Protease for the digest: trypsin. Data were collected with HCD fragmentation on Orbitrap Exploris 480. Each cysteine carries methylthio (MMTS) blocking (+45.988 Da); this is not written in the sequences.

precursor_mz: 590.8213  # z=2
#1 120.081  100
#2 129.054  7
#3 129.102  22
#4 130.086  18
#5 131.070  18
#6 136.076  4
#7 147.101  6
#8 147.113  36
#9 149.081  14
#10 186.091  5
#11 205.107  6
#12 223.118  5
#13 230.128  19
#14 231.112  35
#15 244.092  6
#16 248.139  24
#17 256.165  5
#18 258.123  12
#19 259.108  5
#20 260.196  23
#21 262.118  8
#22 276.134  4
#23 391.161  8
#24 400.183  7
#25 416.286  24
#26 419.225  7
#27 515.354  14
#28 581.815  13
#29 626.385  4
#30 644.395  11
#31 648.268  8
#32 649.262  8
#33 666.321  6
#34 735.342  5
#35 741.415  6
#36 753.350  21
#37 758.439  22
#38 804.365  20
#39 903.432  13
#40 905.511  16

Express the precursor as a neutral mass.
In daltons, 1179.628, from (m/z − 1.00728) × 2.

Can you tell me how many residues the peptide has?
The peptide has 10 residues.

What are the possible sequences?
QFFNEVGVIK
Confidence: 99%

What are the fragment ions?
120.08  imm F
129.10  y1-H2O
130.09  y1-NH3
147.11  y1
244.09  NE internal
248.14  a2
256.17  VGV internal
258.12  b2-H2O
259.11  b2-NH3
260.20  y2
262.12  FN internal
276.13  b2
391.16  FNE internal
400.18  NEVG internal
416.29  y4
515.35  y5
581.82  p-H2O^2
626.39  y6-H2O
644.40  y6
649.26  b5-NH3
741.42  y7-NH3
758.44  y7
804.37  b7-H2O
903.43  b8-H2O
905.51  y8